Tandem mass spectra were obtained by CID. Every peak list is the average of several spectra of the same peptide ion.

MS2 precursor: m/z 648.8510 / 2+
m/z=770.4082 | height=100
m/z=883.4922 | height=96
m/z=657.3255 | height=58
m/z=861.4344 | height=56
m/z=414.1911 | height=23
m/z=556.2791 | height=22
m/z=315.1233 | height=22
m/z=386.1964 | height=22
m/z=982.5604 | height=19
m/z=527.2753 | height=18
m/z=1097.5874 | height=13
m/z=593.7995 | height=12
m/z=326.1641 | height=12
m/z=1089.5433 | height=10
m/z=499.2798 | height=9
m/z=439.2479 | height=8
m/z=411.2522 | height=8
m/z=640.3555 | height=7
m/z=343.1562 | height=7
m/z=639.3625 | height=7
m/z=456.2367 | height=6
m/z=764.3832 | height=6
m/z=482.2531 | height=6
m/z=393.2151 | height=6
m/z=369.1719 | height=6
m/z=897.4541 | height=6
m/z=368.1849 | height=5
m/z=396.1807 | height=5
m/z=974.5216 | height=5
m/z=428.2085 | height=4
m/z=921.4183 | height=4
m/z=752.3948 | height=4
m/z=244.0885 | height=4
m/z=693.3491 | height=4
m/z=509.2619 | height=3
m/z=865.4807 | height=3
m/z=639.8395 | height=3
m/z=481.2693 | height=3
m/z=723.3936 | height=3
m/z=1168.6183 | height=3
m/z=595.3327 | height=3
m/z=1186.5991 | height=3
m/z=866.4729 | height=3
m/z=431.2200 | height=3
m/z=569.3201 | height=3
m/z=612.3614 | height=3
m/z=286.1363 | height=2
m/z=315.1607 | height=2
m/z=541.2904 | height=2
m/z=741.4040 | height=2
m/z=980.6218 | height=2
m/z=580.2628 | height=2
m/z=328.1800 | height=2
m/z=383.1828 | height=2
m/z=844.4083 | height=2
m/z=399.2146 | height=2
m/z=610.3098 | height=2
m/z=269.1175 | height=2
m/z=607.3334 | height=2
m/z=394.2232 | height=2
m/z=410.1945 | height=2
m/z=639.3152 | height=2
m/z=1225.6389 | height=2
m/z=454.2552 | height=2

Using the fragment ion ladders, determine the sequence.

The precursor appears at m/z 648.8510 with charge 2+; its neutral mass is 1295.687 Da.

The y series is read from the C-terminus and starts from water plus a proton (19.018):
y ion 393.2151: +374.1973 = a gap that this step does not resolve
y ion 556.2791: +163.0640 = Y
y ion 657.3255: +101.0464 = T
y ion 770.4082: +113.0827 = L/I
y ion 883.4922: +113.0840 = L/I
y ion 982.5604: +99.0682 = V
y ion 1097.5874: +115.0270 = D
y ion 1168.6183: +71.0309 = A
y ion 1225.6389: +57.0206 = G
How far from the last y ion to MH+? 71.06 = A

b series from the N-terminal end, starting value H+ (1.007):
b ion 315.1233: +314.1160 = a gap that this step does not resolve
b ion 414.1911: +99.0678 = V
b ion 527.2753: +113.0842 = L/I
b ion 640.3555: +113.0802 = L/I
b ion 741.4040: +101.0485 = T

The steps fix AGADVLLTY[374.1973], where a mass stands for residues that they leave open. L stands for leucine or isoleucine, which have the same mass.

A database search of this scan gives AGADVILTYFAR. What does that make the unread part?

374.1973 Da is FAR, whose residues add up to 374.207.
Peptide mass: 1295.687 Da (calculated).

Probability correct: 99%
Assigned peaks: y(3) +FAR = 393.2151, y(4) +Y = 556.2791, y(5) +T = 657.3255, y(6) +L = 770.4082, y(7) +I = 883.4922, y(8) +V = 982.5604, y(9) +D = 1097.5874, y(10) +A = 1168.6183, y(11) +G = 1225.6389, b(4) = 315.1233, b(5) +V = 414.1911, b(6) +I = 527.2753, b(7) +L = 640.3555, b(8) +T = 741.4040, y(5)-H2O = 639.3152, y(6)-H2O = 752.3948, y(7)-H2O = 865.4807, y(7)-NH3 = 866.4729, b(5)-H2O = 396.1807, b(6)-H2O = 509.2619, b(8)-H2O = 723.3936, a(5) = 386.1964, a(6) = 499.2798, a(7) = 612.3614, prec-H2O^2 = 639.8395, int GAD = 244.0885, int ADV = 286.1363, int DVI = 328.1800, int GADV = 343.1562, int ADVI = 399.2146, y(3) 13C = 394.2232